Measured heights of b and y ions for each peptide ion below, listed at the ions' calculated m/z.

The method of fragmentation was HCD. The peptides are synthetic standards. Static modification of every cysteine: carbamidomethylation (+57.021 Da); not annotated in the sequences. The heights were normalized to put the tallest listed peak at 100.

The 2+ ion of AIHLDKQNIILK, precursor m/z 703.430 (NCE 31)
-----
mass=611.369 | relInt=100 | id=y_10(2+)
mass=322.187 | relInt=66 | id=b_3
mass=260.197 | relInt=39 | id=y_2
mass=517.293 | relInt=31 | id=b_9(2+)
mass=1084.672 | relInt=26 | id=y_9
mass=971.588 | relInt=26 | id=y_8
mass=573.835 | relInt=20 | id=b_10(2+)
mass=147.113 | relInt=19 | id=y_1
mass=1146.663 | relInt=15 | id=b_10
mass=550.298 | relInt=14 | id=b_5
mass=373.281 | relInt=14 | id=y_3
mass=1033.579 | relInt=14 | id=b_9
mass=435.271 | relInt=12 | id=b_4
mass=856.561 | relInt=11 | id=y_7
mass=460.751 | relInt=9 | id=b_8(2+)
mass=630.377 | relInt=7 | id=b_11(2+)
mass=920.495 | relInt=7 | id=b_8
mass=728.466 | relInt=7 | id=y_6
mass=667.911 | relInt=6 | id=y_11(2+)
mass=1221.731 | relInt=6 | id=y_10
mass=600.408 | relInt=4 | id=y_5
mass=678.393 | relInt=4 | id=b_6
mass=1259.747 | relInt=4 | id=b_11
mass=542.840 | relInt=4 | id=y_9(2+)
mass=806.452 | relInt=3 | id=b_7
mass=486.365 | relInt=3 | id=y_4
mass=185.128 | relInt=3 | id=b_2
mass=428.784 | relInt=1 | id=y_7(2+)
mass=403.730 | relInt=1 | id=b_7(2+)
-----

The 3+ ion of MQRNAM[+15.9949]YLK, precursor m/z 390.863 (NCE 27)
-----
mass=520.271 | relInt=100 | id=y_8(2+)
mass=147.113 | relInt=33 | id=y_1
mass=456.242 | relInt=29 | id=y_7(2+)
mass=423.260 | relInt=17 | id=y_3
mass=260.197 | relInt=14 | id=y_2
mass=530.250 | relInt=10 | id=b_4
mass=570.296 | relInt=9 | id=y_4
mass=374.665 | relInt=6 | id=b_6(2+)
mass=601.287 | relInt=6 | id=b_5
mass=301.147 | relInt=5 | id=b_5(2+)
mass=748.323 | relInt=5 | id=b_6
mass=260.106 | relInt=4 | id=b_2
mass=641.333 | relInt=4 | id=y_5
mass=911.386 | relInt=3 | id=b_7
mass=321.170 | relInt=3 | id=y_5(2+)
mass=755.376 | relInt=2 | id=y_6
mass=416.207 | relInt=2 | id=b_3
mass=265.629 | relInt=2 | id=b_4(2+)
mass=208.607 | relInt=1 | id=b_3(2+)
-----

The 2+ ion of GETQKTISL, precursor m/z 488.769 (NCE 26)
-----
mass=219.134 | relInt=100 | id=y_2
mass=132.102 | relInt=41 | id=y_1
mass=395.737 | relInt=39 | id=y_7(2+)
mass=187.071 | relInt=37 | id=b_2
mass=790.467 | relInt=29 | id=y_7
mass=758.404 | relInt=26 | id=b_7
mass=561.361 | relInt=23 | id=y_5
mass=845.436 | relInt=16 | id=b_8
mass=689.419 | relInt=14 | id=y_6
mass=645.320 | relInt=11 | id=b_6
mass=288.119 | relInt=8 | id=b_3
mass=423.222 | relInt=5 | id=b_8(2+)
mass=544.273 | relInt=5 | id=b_5
mass=416.178 | relInt=3 | id=b_4
mass=332.218 | relInt=2 | id=y_3
mass=433.266 | relInt=2 | id=y_4
mass=345.213 | relInt=2 | id=y_6(2+)
mass=379.706 | relInt=1 | id=b_7(2+)
mass=323.164 | relInt=1 | id=b_6(2+)
mass=460.258 | relInt=1 | id=y_8(2+)
-----

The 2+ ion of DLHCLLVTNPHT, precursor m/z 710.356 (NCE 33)
-----
mass=354.177 | relInt=100 | id=y_3
mass=366.177 | relInt=100 | id=b_3
mass=526.208 | relInt=49 | id=b_4
mass=639.292 | relInt=43 | id=b_5
mass=752.376 | relInt=42 | id=b_6
mass=257.124 | relInt=41 | id=y_2
mass=596.301 | relInt=37 | id=y_10(2+)
mass=569.268 | relInt=28 | id=y_5
mass=1054.535 | relInt=23 | id=y_9
mass=851.444 | relInt=20 | id=b_7
mass=668.336 | relInt=20 | id=y_6
mass=781.420 | relInt=20 | id=y_7
mass=894.504 | relInt=16 | id=y_8
mass=468.220 | relInt=11 | id=y_4
mass=1066.535 | relInt=10 | id=b_9
mass=952.492 | relInt=6 | id=b_8
mass=650.827 | relInt=3 | id=b_11(2+)
mass=652.843 | relInt=3 | id=y_11(2+)
mass=376.692 | relInt=2 | id=b_6(2+)
mass=229.118 | relInt=2 | id=b_2
mass=426.226 | relInt=2 | id=b_7(2+)
mass=1191.594 | relInt=2 | id=y_10
mass=476.750 | relInt=2 | id=b_8(2+)
mass=533.771 | relInt=2 | id=b_9(2+)
mass=582.298 | relInt=1 | id=b_10(2+)
mass=120.066 | relInt=1 | id=y_1
mass=1163.588 | relInt=1 | id=b_10
mass=527.771 | relInt=1 | id=y_9(2+)
-----